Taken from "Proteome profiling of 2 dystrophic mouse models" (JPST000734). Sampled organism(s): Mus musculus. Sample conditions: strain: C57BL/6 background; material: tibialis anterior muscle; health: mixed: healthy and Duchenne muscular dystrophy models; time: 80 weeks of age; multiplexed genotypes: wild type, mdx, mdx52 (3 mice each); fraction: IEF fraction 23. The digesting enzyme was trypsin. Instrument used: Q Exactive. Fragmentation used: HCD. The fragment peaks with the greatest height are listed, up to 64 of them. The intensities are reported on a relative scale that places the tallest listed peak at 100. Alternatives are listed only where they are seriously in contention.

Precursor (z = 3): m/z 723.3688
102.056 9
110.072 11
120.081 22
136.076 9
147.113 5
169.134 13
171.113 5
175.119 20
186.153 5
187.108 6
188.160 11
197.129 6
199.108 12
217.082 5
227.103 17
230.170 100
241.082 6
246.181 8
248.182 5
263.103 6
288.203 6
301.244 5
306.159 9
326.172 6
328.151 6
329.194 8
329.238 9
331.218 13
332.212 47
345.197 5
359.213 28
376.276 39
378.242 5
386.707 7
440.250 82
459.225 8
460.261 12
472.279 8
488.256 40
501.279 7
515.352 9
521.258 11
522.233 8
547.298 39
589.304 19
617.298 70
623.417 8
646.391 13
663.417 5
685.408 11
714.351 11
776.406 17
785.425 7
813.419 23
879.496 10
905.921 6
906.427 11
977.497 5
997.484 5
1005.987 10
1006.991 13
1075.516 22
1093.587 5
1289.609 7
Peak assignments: imm. E at 102.06; imm. F at 120.08; internal PV-CO at 169.13; internal PV at 197.13; internal EP-CO at 199.11; internal SE at 217.08; internal EP at 227.10; tag ion at 230.17; internal FD at 263.10; internal EPV at 326.17; a1+ at 331.22; y3++ at 332.21; b1+ at 359.21; y1+ at 376.28; y5++ at 440.25; internal PVFD at 459.23; a2+ at 460.26; b2+ at 488.26; y2-NH3+ at 515.35; y7++ at 547.30; a3+ at 589.30; b3+ at 617.30; y3-NH3+ at 646.39; y3+ at 663.42; b4+ at 714.35; y11++ at 776.41; a5+ at 785.43; b5+ at 813.42; y5+ at 879.50; y6-NH3+ at 977.50; b7+ at 1075.52; y7+ at 1093.59; b9+ at 1289.61
Match: [TMT6plex]-EEEPVFDVDSEMRK[TMT6plex] (99%)
Modified residues: a TMT 6/10/11-plex tag on the N-terminus and a TMT 6/10/11-plex tag on K14
Elemental formula: C88[13C]8H152N20[15N]2O32S
Calculated monoisotopic mass: 2167.0873 Da
Precursor error: -1.2 ppm
Explained intensity: 75%
Bond coverage: 9 of 13
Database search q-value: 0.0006
Source protein: Titin (Ttn, A2ASS6)
Position in protein: 27970-27983
Species: Mus musculus
Observed mass: 2167.085 Da
Order taken from the database: F6-D7, V8-D9, S10-E11, M12-R13